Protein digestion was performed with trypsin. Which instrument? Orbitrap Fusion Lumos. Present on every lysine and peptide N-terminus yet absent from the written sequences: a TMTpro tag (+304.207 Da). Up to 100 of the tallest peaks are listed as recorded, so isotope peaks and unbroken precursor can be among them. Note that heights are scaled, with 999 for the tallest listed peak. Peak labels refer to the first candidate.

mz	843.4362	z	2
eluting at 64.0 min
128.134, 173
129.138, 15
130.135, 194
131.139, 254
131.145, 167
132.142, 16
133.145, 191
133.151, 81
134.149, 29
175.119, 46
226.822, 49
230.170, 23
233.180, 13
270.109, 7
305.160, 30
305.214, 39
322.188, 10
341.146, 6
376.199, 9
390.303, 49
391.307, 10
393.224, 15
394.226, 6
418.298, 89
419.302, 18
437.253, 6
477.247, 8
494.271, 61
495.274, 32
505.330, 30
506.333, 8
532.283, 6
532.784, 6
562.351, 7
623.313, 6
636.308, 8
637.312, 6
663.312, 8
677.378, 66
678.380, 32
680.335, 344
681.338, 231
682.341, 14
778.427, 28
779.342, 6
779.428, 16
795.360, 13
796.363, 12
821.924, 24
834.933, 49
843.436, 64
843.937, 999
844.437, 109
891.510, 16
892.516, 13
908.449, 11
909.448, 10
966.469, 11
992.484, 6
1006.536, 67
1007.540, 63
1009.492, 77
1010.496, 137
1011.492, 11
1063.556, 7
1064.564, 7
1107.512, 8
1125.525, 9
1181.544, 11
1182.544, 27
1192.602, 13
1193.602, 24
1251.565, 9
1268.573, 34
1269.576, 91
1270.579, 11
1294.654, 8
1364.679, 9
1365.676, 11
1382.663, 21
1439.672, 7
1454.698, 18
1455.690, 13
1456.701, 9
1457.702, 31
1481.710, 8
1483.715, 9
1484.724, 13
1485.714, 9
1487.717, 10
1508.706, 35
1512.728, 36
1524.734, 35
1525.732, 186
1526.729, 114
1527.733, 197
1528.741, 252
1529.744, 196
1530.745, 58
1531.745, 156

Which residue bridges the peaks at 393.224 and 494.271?
Delta = 101.047; match: threonine (T) (residue mass 101.048).

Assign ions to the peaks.
reporter 128.13, reporter 129.14, reporter 130.14, reporter 131.14, reporter 131.15, reporter 132.14, reporter 133.15, reporter 133.15, reporter 134.15, y1 175.12, y2-17 305.16, intact tag 305.21, y2 322.19, y3-17 376.20, a1 390.30, a1 iso1 391.31, y3 393.22, y3 iso1 394.23, b1 418.30, b1 iso1 419.30, y4-17 477.25, y4 494.27, y4 iso1 495.27, b2 505.33, b2 iso1 506.33, b3 562.35, y5 623.31, y6-17 663.31, b4 677.38, b4 iso1 678.38, y6 680.34, y6 iso1 681.34, y6 iso2 682.34, b5 778.43, b5 iso1 779.43, y7 795.36, y7 iso1 796.36, precursor^2 843.44, b6 891.51, b6 iso1 892.52, y8 908.45, y8 iso1 909.45, b7 1006.54, b7 iso1 1007.54, y9 1009.49, b8 1063.56, b8 iso1 1064.56, y11 1181.54, b9 1192.60, y12 1268.57, b11 1364.68, b11 iso1 1365.68

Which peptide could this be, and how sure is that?
LSGDTLDGETAFR
Estimated confidence: 99%

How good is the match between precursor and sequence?
theoretical_mz=843.4369; error=-0.8 ppm.